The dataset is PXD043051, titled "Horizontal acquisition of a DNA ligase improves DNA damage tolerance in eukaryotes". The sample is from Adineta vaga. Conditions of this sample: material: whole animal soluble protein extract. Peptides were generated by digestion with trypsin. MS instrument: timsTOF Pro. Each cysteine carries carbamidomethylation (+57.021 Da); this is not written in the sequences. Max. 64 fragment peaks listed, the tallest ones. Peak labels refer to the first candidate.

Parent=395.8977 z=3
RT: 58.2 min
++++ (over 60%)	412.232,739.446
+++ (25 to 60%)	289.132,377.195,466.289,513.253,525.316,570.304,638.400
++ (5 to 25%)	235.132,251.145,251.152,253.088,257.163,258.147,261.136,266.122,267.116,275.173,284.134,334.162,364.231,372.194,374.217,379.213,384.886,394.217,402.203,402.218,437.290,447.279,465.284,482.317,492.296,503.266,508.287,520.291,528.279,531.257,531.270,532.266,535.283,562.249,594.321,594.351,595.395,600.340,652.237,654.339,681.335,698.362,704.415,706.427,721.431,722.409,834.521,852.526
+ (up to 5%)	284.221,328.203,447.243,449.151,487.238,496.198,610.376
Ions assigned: 275.173 = y2 +QK, 412.232 = y3 +H, 525.316 = y4 +I, 638.400 = y5 +L, 739.446 = y6 +T, 852.526 = y7 +L, 447.243 = b3 +WFL, 520.291 = b8++, 257.163 = y2-H2O, 258.147 = y2-NH3, 508.287 = y4-NH3, 721.431 = y6-H2O, 834.521 = y7-H2O, 379.213 = int IHQ, 465.284 = int TLIH, 492.296 = int LIHQ
Peptide matches:
1. WFLTLIHQK (0.99)
Modifications: none; Molecular formula: C59H88N14O12; Precursor error: +0.6 ppm; Share of listed intensity explained: 41%; Bond coverage: 7 of 8; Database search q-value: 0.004; Observed mass: 1184.671 Da